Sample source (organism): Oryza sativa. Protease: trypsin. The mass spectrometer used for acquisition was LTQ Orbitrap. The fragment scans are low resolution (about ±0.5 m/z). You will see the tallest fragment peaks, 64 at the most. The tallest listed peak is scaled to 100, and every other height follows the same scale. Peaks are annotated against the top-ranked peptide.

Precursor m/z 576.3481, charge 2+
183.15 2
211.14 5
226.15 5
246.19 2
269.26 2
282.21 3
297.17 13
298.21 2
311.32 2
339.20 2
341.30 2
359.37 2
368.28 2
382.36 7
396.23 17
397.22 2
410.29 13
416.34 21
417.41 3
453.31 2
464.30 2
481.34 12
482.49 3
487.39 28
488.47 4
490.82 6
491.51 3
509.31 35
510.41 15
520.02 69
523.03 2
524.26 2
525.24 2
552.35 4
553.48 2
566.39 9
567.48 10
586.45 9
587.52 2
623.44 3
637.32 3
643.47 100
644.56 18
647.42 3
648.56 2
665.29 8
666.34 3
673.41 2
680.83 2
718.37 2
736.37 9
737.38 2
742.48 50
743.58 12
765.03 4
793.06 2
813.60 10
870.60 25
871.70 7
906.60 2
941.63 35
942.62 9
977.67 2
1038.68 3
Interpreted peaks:
246.19	y2 +AR
359.37	y3 +L
416.34	y4 +G
487.39	y5 +A
586.45	y6 +V
643.47	y7 +G
742.48	y8 +V
813.60	y9 +A
870.60	y10 +G
941.63	y11 +A
1038.68	y12 +P
520.02	y12++
211.14	b2 +LP
282.21	b3 +A
339.20	b4 +G
410.29	b5 +A
509.31	b6 +V
566.39	b7 +G
736.37	b9 +VA
906.60	b11 +GL
977.67	b12 +A
491.51	b6-H2O
647.42	b8-H2O
311.32	a4
382.36	a5
481.34	a6
567.48	p-H2O++
417.41	y4 13C
488.47	y5 13C
510.41	b6 13C
587.52	y6 13C
644.56	y7 13C
648.56	b8-H2O 13C
737.38	b9 13C
743.58	y8 13C
871.70	y10 13C
942.62	y11 13C
Possible peptides:
* LPAGAVGVAGLAR [99%]
Modified residues: none
Calculated monoisotopic mass: 1150.6822 Da
Precursor error: -0.5 ppm
Share of listed intensity explained: 84%
Precursor neutral mass: 1150.682 Da
Stretches of unproven order: none